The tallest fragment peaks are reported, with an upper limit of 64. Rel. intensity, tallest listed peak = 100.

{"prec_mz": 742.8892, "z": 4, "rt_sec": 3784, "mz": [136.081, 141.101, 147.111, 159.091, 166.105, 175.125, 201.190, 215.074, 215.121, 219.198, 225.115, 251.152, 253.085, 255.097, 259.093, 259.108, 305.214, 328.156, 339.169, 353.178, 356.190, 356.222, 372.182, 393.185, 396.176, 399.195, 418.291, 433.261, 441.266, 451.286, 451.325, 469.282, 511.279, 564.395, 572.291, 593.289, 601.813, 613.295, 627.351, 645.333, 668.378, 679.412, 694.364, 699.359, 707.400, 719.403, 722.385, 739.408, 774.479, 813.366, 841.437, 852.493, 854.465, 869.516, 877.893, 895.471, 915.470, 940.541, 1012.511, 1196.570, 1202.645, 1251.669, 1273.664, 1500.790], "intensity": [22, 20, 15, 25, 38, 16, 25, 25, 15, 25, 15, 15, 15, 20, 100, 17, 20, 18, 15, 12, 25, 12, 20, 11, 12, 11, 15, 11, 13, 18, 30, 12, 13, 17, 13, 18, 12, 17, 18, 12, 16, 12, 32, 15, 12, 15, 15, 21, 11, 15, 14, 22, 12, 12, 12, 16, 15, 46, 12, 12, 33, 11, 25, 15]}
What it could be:
1) LNQIQAALSSLEEALNAGFEDFK(itraq8)R	probable
Elemental formula: C124[13C]7H210N35[15N]O42; Error: -11.2 ppm; Cleavages seen: 11 of 23; Neutral mass: 2967.528 Da
Interpreted peaks:
869.516,y4
1202.645,y7
1273.664,y8
694.364,y9²⁺
1500.790,y10
915.470,y13²⁺
356.190,b3
469.282,b4
668.378,b6
739.408,b7
852.493,b8
339.169,b3-NH3
722.385,b7-NH3
1251.669,b12-NH3
305.214,cleaved tag

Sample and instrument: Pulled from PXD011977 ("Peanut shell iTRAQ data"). Sample origin: Arachis hypogaea. The sample: run type: fraction series; material: shell; extract: high-pH reversed-phase peptide fraction; itraq channels: mixed treatment conditions. The sample was digested using trypsin. Data were collected on TripleTOF 5600.